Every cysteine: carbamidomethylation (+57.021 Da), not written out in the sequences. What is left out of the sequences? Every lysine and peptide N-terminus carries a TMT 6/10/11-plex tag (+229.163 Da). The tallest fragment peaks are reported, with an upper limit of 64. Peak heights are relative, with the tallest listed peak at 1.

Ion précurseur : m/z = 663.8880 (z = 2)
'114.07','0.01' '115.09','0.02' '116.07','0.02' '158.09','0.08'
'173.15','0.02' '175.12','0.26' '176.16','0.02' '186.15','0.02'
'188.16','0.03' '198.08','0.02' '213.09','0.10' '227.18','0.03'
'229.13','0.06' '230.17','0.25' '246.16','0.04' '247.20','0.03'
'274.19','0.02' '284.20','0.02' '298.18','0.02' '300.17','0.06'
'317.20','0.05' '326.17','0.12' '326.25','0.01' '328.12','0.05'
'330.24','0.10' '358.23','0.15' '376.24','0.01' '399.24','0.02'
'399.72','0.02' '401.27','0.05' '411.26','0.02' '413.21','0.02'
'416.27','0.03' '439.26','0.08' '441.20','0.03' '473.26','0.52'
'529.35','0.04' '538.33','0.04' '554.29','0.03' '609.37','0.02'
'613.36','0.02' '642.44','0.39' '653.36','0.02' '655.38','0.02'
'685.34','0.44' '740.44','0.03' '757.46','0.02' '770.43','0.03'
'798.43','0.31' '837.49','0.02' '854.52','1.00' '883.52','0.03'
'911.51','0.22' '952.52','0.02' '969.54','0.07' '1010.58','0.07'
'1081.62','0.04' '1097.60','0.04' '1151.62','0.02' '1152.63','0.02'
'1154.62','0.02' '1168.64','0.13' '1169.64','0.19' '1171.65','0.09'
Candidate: QDPDILVAAR (99%)
Modified residues: only the fixed ones
Chemical formula: C55[13C]4H100N15[15N]O18
Precursor mass error: +8.2 ppm
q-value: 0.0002
From protein: Glutamine--fructose-6-phosphate aminotransferase [isomerizing] (glmS, B8FX13)
Organism: Desulfitobacterium hafniense
Precursor neutral mass: 1325.761 Da
Order not fixed by the main ion series: none
Annotated peaks:
854.52 → y8
473.26 → b2
685.34 → b4
642.44 → y6
798.43 → b5
175.12 → y1
230.17 → whole tag
911.51 → b6
358.23 → b1
326.17 → int. PDI
213.09 → int. DP
330.24 → a1
158.09 → y1-NH3
439.26 → int. PDIL
969.54 → y9
1010.58 → b7
300.17 → y3-NH3
229.13 → y2-NH3
317.20 → y3
328.12 → int. DPD
529.35 → y5
1081.62 → b8
538.33 → int. PDILV
246.16 → y2
416.27 → y4
883.52 → a6
770.43 → a5
227.18 → int. IL
740.44 → y7-NH3
441.20 → int. DPDI
399.24 → y4-NH3
757.46 → y7
609.37 → int. PDILVA
952.52 → y9-NH3
837.49 → y8-NH3
655.38 → precursor-NH3++
284.20 → int. LVA
326.25 → int. ILV

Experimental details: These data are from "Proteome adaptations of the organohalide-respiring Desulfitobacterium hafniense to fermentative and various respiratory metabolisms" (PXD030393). The sample derives from Desulfitobacterium hafniense DCB-2. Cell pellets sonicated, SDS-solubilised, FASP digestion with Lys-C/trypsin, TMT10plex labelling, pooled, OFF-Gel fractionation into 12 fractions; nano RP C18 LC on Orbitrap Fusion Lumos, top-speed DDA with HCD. Experimental condition: strain: DCB-2; material: cells; extract: OFF-Gel peptide fraction; fraction: 01. Peptides were produced with trypsin as the protease. Fragmentation by HCD; spectra measured on Orbitrap Fusion Lumos.